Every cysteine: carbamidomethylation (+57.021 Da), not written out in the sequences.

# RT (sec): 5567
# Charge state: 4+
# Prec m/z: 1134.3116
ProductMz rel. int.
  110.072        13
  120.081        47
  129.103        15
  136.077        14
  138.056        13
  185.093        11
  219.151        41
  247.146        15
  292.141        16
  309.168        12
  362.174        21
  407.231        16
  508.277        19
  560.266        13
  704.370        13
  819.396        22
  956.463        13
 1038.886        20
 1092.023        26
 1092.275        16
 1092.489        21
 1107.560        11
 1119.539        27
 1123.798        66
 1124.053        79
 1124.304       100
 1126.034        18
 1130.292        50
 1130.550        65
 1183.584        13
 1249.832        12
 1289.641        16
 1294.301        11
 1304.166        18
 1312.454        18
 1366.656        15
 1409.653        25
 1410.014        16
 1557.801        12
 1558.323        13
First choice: K(carb)HEAFESDLAAHQDRVEQIAAIAQELNELDYHDAASVNSR 0.35; else something unlisted 0.65
Interpreted peaks:
* 110.072 = immonium H
* 120.081 = immonium F
* 136.077 = immonium Y
* 292.141 = b2-NH3
* 309.168 = b2
* 560.266 = y10++
* 704.370 = y7
* 819.396 = y8
* 956.463 = y9
* 1119.539 = y10

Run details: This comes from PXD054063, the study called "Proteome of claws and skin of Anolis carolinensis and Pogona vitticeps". Organisms in this study: Anolis carolinensis and Pogona vitticeps. The sample: material: back skin. The proteins underwent trypsin digestion. Fragmentation was carried out by HCD, with Orbitrap Exploris 480 as the instrument.